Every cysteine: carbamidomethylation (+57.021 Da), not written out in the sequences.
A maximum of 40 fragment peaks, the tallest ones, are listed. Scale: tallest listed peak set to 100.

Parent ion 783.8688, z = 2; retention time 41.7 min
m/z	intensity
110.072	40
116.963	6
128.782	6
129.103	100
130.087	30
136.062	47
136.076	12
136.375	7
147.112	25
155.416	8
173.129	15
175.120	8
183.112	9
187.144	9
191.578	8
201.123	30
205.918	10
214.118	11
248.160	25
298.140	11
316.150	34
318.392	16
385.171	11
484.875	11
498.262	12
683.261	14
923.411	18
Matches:
- ISDLSQSESGWETK: 0.90
Mods: none | Calculated monoisotopic mass: 1565.7209 Da | Precursor mass error: +1.3 ppm | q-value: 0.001 | Measured neutral mass: 1565.723 Da | Order not shown by the fragments: I1-S2, L4-Q6, S7-E12
Fragment assignments: y1 +K = 147.112, y2 +T = 248.160, y8 = 923.411, b2 +IS = 201.123, b3 +D = 316.150, y1-H2O = 129.103, y1-NH3 = 130.087, b2-H2O = 183.112, b3-H2O = 298.140, a2 = 173.129

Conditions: Proteomics-type runs of Bacillus samples. Recorded for this sample: organism: Bacillus sp. Digest: trypsin.